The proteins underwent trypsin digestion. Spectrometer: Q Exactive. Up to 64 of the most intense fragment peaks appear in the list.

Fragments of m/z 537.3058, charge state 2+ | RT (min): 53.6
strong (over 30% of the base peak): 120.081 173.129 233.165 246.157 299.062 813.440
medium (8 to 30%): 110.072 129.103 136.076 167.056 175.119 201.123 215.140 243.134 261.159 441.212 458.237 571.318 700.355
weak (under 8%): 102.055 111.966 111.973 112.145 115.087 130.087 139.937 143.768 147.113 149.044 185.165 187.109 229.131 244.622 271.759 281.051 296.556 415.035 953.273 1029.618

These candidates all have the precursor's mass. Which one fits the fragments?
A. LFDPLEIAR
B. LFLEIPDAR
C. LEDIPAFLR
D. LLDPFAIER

Choice B (LFLEIPDAR). Per candidate, the matched b and y ions number 4 for A, 7 for B, 2 for C and 1 for D.

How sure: 99%
Peak identities: {"y1+": 175.12, "y2+": 246.16, "y4+": 458.24, "y5+": 571.32, "y6+": 700.36, "y7+": 813.44, "b2+": 261.16, "y2-NH3+": 229.13, "y4-NH3+": 441.21, "a2+": 233.17, "int. LE-CO": 215.14, "int. LE": 243.13, "immonium E": 102.06, "immonium F": 120.08}